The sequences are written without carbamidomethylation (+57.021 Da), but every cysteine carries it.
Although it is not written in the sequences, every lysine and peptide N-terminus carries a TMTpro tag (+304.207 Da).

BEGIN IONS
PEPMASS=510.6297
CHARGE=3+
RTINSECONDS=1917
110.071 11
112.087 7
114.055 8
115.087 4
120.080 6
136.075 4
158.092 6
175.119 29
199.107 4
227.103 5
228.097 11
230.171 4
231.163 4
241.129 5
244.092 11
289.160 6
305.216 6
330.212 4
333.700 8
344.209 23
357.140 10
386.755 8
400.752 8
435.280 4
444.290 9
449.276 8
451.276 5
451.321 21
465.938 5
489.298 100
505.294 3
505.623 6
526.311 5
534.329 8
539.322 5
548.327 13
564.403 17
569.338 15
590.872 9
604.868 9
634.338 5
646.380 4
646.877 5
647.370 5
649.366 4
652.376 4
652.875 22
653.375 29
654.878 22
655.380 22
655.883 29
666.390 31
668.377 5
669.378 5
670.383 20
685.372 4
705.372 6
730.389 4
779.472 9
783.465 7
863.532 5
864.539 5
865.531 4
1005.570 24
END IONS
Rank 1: RPELPPTLM[Oxidation]R, 99%
Modified residues: oxidation on M9
Formula: C61[13C]7H117N17[15N]2O18S
Calculated monoisotopic mass: 1528.8720 Da
Precursor error: -3.1 ppm
Intensity explained: 47%
Bonds covered: 7 of 9
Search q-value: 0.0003
Protein: Kanadaptin (SLC4A1AP, Q9BWU0)
Protein positions: 577-586
Observed mass: 1528.867 Da
Order not fixed by the main ion series: P2-E3, P6-T7
Labelled peaks:
m/z 489.30: prec-CH4SO^3
m/z 666.39: y6-CH4SO
m/z 175.12: y1
m/z 1005.57: y9-CH4SO
m/z 344.21: b3^2
m/z 670.38: b3-NH3
m/z 569.34: y5-CH4SO
m/z 548.33: b7^2
m/z 779.47: y7-CH4SO
m/z 604.87: b8^2
m/z 400.75: b4^2
m/z 449.28: b5^2
m/z 112.09: immonium R-NH3
m/z 783.47: b4-NH3
m/z 158.09: y1-NH3
m/z 305.22: cleaved tag
m/z 669.38: b9-H2O^2
m/z 539.32: b7-H2O^2
m/z 231.16: b1^2
m/z 730.39: y6

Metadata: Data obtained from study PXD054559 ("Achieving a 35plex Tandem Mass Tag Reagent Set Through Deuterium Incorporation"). Taxon: Homo sapiens. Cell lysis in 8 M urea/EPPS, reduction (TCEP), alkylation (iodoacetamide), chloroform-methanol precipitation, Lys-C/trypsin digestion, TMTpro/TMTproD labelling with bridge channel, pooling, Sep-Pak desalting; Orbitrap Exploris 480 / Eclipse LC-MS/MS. Sample conditions: material: cells. Peptides were generated by digestion with trypsin. Fragmentation used: HCD.